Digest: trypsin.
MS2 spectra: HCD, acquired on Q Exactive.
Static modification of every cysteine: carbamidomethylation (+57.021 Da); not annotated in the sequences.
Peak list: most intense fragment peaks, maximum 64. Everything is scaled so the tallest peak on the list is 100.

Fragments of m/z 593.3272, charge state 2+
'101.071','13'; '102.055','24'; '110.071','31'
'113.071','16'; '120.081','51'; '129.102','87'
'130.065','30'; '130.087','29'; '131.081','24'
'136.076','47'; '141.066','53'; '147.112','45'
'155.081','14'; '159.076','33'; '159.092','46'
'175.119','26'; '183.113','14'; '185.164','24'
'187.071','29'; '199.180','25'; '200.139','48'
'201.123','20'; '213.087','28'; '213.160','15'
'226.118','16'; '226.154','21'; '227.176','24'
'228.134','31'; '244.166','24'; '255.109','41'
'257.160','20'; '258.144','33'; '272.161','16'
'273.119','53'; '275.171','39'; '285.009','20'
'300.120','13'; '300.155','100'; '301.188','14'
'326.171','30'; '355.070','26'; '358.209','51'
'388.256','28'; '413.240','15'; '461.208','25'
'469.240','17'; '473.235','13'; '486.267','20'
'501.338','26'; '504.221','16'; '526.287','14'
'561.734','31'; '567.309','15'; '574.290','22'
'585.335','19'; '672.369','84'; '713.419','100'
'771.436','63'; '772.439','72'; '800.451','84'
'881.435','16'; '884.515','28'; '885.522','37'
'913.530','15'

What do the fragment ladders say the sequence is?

Precursor neutral mass is 1184.640 Da (m/z 593.3272, charge state 2+).

y ions: C-terminus first, starting mass water plus a proton (19.018):
y1 147.112: +128.094 = K
y2 275.171: +128.059 = Q
y3 388.256: +113.085 = L/I
y4 501.338: +113.082 = L/I
y6 713.419: +212.081 = a gap that fits D + P (order open)
y7 800.451: +87.032 = S
y8 913.530: +113.079 = L/I
Remainder from the last y ion to MH+: 272.12 = an unassigned stretch

b ladder, starting at 1.007 for a proton, read from the N-terminus:
b2 159.076: +158.069 = a gap that fits A + S, or G + T (order open)
b3 273.119: +114.043 = N
b5 473.235: +200.116 = a gap that fits L/I + S, or T + V (order open)

These steps get as far as [158.069 Da]NLS[212.081 Da]LLQK, leaving the gaps open. Each L may be isoleucine.

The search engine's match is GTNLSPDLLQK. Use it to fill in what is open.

158.069 Da is GT, whose residues add up to 158.069.
212.081 Da is PD, whose residues add up to 212.080.
The whole peptide comes to 1184.640 Da, against 1184.640 measured.

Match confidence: 99%
Marked peaks: y6 at 713.419, y1-H2O at 129.102, y7 at 800.451, b2-H2O at 141.066, b3 at 273.119, y1 at 147.112, b3-H2O at 255.109, y2 at 275.171, b2 at 159.076, y2-NH3 at 258.144, int PDL at 326.171, y1-NH3 at 130.087, y3 at 388.256, y4 at 501.338, a2 at 131.081, y2-H2O at 257.160, y8 at 913.530, int PDLLQ at 567.309, immonium Q at 101.071, b5 at 473.235, int SPD at 300.120